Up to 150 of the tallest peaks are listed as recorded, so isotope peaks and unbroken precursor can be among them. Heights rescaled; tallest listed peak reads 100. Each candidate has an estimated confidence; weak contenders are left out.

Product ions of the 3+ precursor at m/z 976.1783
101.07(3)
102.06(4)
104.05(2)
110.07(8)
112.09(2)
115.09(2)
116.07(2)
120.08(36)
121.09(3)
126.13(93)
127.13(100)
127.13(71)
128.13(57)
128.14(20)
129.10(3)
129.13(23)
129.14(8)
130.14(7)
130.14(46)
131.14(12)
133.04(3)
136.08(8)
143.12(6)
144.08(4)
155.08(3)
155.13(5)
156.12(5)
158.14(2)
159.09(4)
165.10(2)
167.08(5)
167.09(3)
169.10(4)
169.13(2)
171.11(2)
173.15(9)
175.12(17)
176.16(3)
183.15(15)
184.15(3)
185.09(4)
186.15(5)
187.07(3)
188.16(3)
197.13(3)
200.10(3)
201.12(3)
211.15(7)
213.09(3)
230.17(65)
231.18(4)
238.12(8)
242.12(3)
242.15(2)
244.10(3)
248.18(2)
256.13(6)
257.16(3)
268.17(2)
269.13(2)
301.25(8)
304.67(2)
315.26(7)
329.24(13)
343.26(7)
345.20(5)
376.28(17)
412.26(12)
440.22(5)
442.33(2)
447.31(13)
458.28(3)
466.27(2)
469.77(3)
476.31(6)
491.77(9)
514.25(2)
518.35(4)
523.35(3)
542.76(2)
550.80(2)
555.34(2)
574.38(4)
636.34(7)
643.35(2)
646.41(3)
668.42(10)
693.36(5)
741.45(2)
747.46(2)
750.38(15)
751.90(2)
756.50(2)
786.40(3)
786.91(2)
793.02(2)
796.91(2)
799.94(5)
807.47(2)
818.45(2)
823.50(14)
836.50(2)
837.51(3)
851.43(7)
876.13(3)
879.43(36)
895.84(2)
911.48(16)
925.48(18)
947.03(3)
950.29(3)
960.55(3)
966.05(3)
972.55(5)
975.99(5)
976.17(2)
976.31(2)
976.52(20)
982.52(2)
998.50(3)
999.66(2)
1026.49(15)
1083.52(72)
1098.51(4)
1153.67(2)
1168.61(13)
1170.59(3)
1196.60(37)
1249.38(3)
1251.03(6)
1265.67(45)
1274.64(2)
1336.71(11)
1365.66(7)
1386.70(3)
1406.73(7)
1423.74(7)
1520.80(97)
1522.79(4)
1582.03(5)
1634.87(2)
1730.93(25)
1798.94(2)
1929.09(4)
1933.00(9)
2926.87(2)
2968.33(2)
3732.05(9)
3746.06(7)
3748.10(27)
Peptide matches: {"(+229.16)-VFC(+57.02)GGEFGIPLPSAPTEDAGK(+229.16)YR": "secure"}
Elemental formula: C127[13C]8H206N30[15N]2O38S
Calculated monoisotopic mass: 2925.5101 Da
Precursor mass error: +1.0 ppm
Bonds covered: 17 of 22
Protein: Nitrous-oxide reductase (nosZ, Q59105)
Protein positions: 207-229
Organism: Cupriavidus necator
Neutral mass: 2925.513 Da
Residues whose order the peaks leave open: P10-L11, T16-E17, A19-Y22
Annotated peaks: reporter (127.13) | y12 (1520.80) | reporter (126.13) | b8 (1083.52) | reporter (127.13) | intact tag (230.17) | reporter (128.13) | reporter (130.14) | y9 (1265.67) | b9 (1196.60) | b6 (879.43) | imm. F (120.08) | y14 (1730.93) | reporter (129.13) | reporter (128.14) | y1 (175.12) | int(IP-28) (183.15) | b7 (1026.49) | b5 (750.38) | y5 (823.50) | y8 (1168.61) | b1 (329.24) | y5(2+) (412.26) | reporter (131.14) | y10 (1336.71) | imm. Y (136.08) | int(PSA-18) (238.12) | reporter (129.14) | a1 (301.25) | b11 (1406.73) | int(IP) (211.15) | reporter (130.14) | y11 (1423.74) | b3 (636.34) | a6 (851.43) | b2 (476.31) | int(GI-28) (143.12) | int(PSA) (256.13) | b4 (693.36) | int(PS-18) (167.08) | imm. E (102.06) | intact tag iso1 (231.18) | int(PS) (185.09) | int(AP) (169.10) | y6(2+) (469.77) | int(GE) (187.07) | int(GGE) (244.10) | int(IP-28) iso1 (184.15) | a7 (998.50) | imm. F iso1 (121.09) | imm. C(cam) (133.04) | imm. R-17 (112.09) | int(PLPSA) (466.27) | int(GIP) (268.17) | int(GI) (171.11) | y12-18(2+) (751.90)

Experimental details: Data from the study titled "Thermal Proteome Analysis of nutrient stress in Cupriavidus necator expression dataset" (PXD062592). Sample source (organism): Cupriavidus necator H16. Recorded for this sample: strain: H16; material: cells. The digestion used trypsin. The instrument used was Q Exactive. The software merged each recognised isotope cluster into one peak at charge 1.